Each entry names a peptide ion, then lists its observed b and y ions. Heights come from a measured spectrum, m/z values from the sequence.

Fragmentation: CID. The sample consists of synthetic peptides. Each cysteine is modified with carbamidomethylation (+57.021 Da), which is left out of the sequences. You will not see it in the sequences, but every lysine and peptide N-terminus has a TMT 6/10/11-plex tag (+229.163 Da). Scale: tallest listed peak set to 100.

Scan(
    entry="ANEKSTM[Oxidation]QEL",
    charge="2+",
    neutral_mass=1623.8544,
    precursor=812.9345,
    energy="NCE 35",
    peak_list=[(301.207,6,"b1"),(415.250,6,"b2"),(494.795,6,"b5 2+"),(536.238,3,"y4"),(544.293,15,"b3"),(545.319,15,"b6 2+"),(618.837,18,"b7 2+"),(637.286,9,"y5"),(682.866,70,"b8 2+"),(724.318,18,"y6"),(747.387,100,"b9 2+"),(901.551,9,"b4"),(988.583,3,"b5"),(1081.576,9,"y7"),(1089.630,6,"b6"),(1324.662,3,"y9")]
)

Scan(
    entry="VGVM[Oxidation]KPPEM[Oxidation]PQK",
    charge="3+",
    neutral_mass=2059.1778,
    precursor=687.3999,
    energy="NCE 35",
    peak_list=[(495.315,50,"b5 2+"),(601.387,100,"y3"),(656.889,100,"b8 2+"),(730.406,100,"b9 2+"),(866.481,50,"y11 2+")]
)

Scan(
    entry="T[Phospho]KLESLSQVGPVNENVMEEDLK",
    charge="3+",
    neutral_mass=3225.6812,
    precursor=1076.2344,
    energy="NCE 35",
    peak_list=[(376.276,34,"y1"),(411.184,6,"b1"),(431.740,2,"y5 2+"),(441.267,4,"b3 2+"),(489.360,34,"y2"),(497.260,5,"y6 2+"),(505.788,14,"b4 2+"),(549.304,13,"b5 2+"),(604.387,25,"y3"),(605.846,11,"b6 2+"),(649.362,9,"b7 2+"),(668.337,3,"y9 2+"),(713.391,69,"b8 2+"),(725.358,6,"y10 2+"),(733.429,42,"y4"),(762.926,83,"b9 2+"),(768.442,5,"b2"),(774.892,7,"y11 2+"),(791.436,46,"b10 2+"),(823.419,30,"y12 2+"),(851.930,31,"y13 2+"),(862.472,43,"y5"),(881.526,13,"b3"),(889.497,44,"b12 2+"),(901.464,25,"y14 2+"),(946.518,24,"b13 2+"),(965.493,12,"y15 2+"),(993.512,100,"y6"),(1010.569,43,"b4"),(1065.551,4,"y17 2+"),(1092.581,27,"y7"),(1097.601,4,"b5"),(1109.067,9,"y18 2+"),(1117.595,29,"b16 2+"),(1173.589,5,"y19 2+"),(1183.116,7,"b17 2+"),(1206.624,43,"y8"),(1210.685,8,"b6"),(1247.637,13,"b18 2+"),(1297.717,5,"b7"),(1312.158,16,"b19 2+"),(1335.666,25,"y9"),(1369.672,20,"b20 2+"),(1408.759,22,"y21 2+"),(1425.776,18,"b8"),(1449.709,47,"y10"),(1524.844,33,"b9"),(1548.778,6,"y11"),(1581.865,15,"b10"),(1645.830,21,"y12"),(1678.918,3,"b11"),(1702.852,47,"y13"),(1777.987,5,"b12"),(1801.920,7,"y14"),(1929.979,2,"y15")]
)

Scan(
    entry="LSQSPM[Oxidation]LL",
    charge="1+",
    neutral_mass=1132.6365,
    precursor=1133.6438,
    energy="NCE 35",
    peak_list=[(343.254,4,"b1"),(430.286,8,"b2"),(489.274,7,"y4"),(558.345,36,"b3"),(576.306,3,"y5"),(645.377,100,"b4"),(742.430,1,"b5"),(791.397,6,"y7"),(889.465,18,"b6"),(1002.549,61,"b7")]
)

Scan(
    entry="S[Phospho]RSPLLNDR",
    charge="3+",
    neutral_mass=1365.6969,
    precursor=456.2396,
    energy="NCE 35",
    peak_list=[(175.119,66,"y1"),(259.140,3,"y4 2+"),(277.138,16,"b2 2+"),(290.146,4,"y2"),(320.654,39,"b3 2+"),(364.208,15,"y6 2+"),(369.181,6,"b4 2+"),(397.169,7,"b1"),(404.189,20,"y3"),(407.725,8,"y7 2+"),(425.723,20,"b5 2+"),(482.265,13,"b6 2+"),(485.775,18,"y8 2+"),(517.273,34,"y4"),(539.286,23,"b7 2+"),(553.270,3,"b2"),(596.800,100,"b8 2+"),(630.357,9,"y5"),(640.302,8,"b3"),(727.410,87,"y6"),(737.354,2,"b4"),(814.442,17,"y7")]
)

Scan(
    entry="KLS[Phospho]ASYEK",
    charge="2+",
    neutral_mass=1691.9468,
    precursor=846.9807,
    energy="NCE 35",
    peak_list=[(376.276,89,"y1"),(378.210,2,"y4 2+"),(497.228,3,"y6 2+"),(505.318,26,"y2"),(513.293,1,"b5 2+"),(553.770,2,"y7 2+"),(587.428,73,"b1"),(594.825,2,"b6 2+"),(659.346,87,"b7 2+"),(668.382,30,"y3"),(700.512,64,"b2"),(755.414,35,"y4"),(826.451,100,"y5"),(938.548,9,"b4"),(993.449,17,"y6"),(1025.580,2,"b5"),(1106.533,14,"y7"),(1188.643,9,"b6"),(1317.686,31,"b7")]
)

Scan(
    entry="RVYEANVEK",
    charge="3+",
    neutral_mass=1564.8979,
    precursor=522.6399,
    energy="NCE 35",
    peak_list=[(324.705,6,"b3 2+"),(359.718,3,"y4 2+"),(376.276,47,"y1"),(386.271,6,"b1"),(389.226,31,"b4 2+"),(424.745,12,"b5 2+"),(459.758,31,"y6 2+"),(481.766,91,"b6 2+"),(485.340,3,"b2"),(505.318,100,"y2"),(531.301,9,"b7 2+"),(595.822,34,"b8 2+"),(604.387,31,"y3"),(718.430,16,"y4"),(777.446,6,"b4"),(789.467,12,"y5"),(848.483,6,"b5"),(962.526,12,"b6")]
)